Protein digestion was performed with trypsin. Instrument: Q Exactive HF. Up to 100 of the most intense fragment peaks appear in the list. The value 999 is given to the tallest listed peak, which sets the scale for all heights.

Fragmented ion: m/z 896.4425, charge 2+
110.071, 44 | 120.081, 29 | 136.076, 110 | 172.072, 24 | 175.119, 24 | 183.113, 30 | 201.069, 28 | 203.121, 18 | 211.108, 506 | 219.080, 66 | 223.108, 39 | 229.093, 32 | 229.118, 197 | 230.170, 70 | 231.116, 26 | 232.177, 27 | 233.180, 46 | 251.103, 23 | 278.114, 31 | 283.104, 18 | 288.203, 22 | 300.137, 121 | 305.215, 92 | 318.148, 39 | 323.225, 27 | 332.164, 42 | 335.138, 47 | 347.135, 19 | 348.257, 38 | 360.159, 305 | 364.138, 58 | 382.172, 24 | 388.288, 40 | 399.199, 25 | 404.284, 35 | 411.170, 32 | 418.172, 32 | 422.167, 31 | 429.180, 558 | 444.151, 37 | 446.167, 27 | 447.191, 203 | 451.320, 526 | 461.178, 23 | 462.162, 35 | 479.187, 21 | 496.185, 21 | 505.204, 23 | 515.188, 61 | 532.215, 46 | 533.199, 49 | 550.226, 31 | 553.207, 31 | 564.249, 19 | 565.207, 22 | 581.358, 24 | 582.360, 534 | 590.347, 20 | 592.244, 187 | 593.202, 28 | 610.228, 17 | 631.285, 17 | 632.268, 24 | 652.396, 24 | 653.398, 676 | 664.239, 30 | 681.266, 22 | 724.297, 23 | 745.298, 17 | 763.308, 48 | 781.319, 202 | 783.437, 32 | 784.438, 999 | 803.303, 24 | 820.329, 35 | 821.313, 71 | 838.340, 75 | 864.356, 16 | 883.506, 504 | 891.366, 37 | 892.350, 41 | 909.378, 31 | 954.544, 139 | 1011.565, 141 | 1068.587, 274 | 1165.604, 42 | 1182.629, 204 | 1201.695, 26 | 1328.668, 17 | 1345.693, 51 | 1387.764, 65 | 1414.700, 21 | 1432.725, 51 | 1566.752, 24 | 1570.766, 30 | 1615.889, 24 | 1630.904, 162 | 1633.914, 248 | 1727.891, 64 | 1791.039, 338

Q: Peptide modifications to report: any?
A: Yes. To report: acetylation on the N-terminus and a TMTpro tag on K14.

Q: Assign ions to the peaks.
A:
451.320,y1 +K(+304.21)
582.360,y2 +M
653.398,y3 +A
784.438,y4 +M
883.506,y5 +V
954.544,y6 +A
1011.565,y7 +G
1068.587,y8 +G
1182.629,y9 +N
1345.693,y10 +Y
1432.725,y11 +S
229.118,b2 +(+42.01)-SV
360.159,b3 +M
447.191,b4 +S
724.297,b6 +YN
781.319,b7 +G
838.340,b8 +G
909.378,b9 +A
1165.604,y9-NH3
1328.668,y10-NH3
211.108,b2-H2O
429.180,b4-H2O
592.244,b5-H2O
763.308,b7-H2O
820.329,b8-H2O
821.313,b8-NH3
891.366,b9-H2O
892.350,b9-NH3
332.164,a3
172.072,internal NG
201.069,internal MS-H2O
203.121,internal VM-CO
219.080,internal MS
223.108,internal SY-CO
229.093,internal NGG
231.116,internal VM
251.103,internal SY
278.114,internal YN
300.137,internal VMS-H2O
318.148,internal VMS
335.138,internal YNG
422.167,internal SYNG
496.185,internal MSYN
136.076,Imm-Y
305.215,whole tag

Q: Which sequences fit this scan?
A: {"(+42.01)-SVMSYNGGAVMAMK(+304.21)": 0.99}